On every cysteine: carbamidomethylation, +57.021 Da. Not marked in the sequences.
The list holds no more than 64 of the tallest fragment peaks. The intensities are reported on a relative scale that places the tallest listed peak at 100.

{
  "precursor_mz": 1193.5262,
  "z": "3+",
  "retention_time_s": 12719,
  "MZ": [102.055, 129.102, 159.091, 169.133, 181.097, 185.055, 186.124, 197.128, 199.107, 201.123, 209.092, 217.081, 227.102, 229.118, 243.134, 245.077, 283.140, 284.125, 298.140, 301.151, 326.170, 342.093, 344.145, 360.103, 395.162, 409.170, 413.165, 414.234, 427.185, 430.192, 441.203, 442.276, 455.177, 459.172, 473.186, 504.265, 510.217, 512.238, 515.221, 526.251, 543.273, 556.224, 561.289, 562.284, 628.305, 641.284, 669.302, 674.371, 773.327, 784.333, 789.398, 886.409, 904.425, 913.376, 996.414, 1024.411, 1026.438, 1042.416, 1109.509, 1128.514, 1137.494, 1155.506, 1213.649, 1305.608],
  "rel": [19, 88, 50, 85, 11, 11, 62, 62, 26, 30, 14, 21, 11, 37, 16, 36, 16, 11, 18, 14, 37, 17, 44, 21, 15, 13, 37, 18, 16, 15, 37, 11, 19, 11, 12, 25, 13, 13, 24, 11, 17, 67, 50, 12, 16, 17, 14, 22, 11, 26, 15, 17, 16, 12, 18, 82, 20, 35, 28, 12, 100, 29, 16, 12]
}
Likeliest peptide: EPWDGRDGELPVEDDIDLS(+79.97)DVELDDLGKDEL 90%
Mods: phosphorylation on S19 | Chemical formula: C149H229N36O64P | Share of listed intensity explained: 48% | Backbone bonds with an ion: 9 of 30 | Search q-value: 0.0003 | From protein: Protein disulfide-isomerase A6 (PDIA6, Q15084) | Species: Homo sapiens | Neutral mass: 3577.557 Da
Fragment matches:
a1: 102.06
immonium W: 159.09
a2: 199.11
b2-H2O: 209.09
b2: 227.10
y2-H2O: 243.13
internal-GKD: 301.15
internal-PVE: 326.17
internal-EDD-H2O: 342.09
internal-VED: 344.15
internal-EDD: 360.10
internal-DLGK: 414.23
internal-GKDE: 430.19
internal-VEDD: 459.17
internal-EDDI: 473.19
y4: 504.27
y5-H2O: 543.27
internal-PVEDD: 556.22
y5: 561.29
y6: 674.37
y7: 789.40
y8-H2O: 886.41
y8: 904.43
b8: 913.38
b9-H2O: 1024.41
b9: 1042.42
b10-H2O: 1137.49
b10: 1155.51

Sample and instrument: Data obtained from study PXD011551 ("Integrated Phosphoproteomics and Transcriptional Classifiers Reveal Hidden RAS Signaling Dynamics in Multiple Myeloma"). The biological source of the sample is Homo sapiens. Sample conditions: health: multiple myeloma; strain: MM.1S; extract: phosphopeptide enrichment (Fe3+-IMAC). enzyme=trypsin. Instrument = Q Exactive Plus; fragmentation = HCD.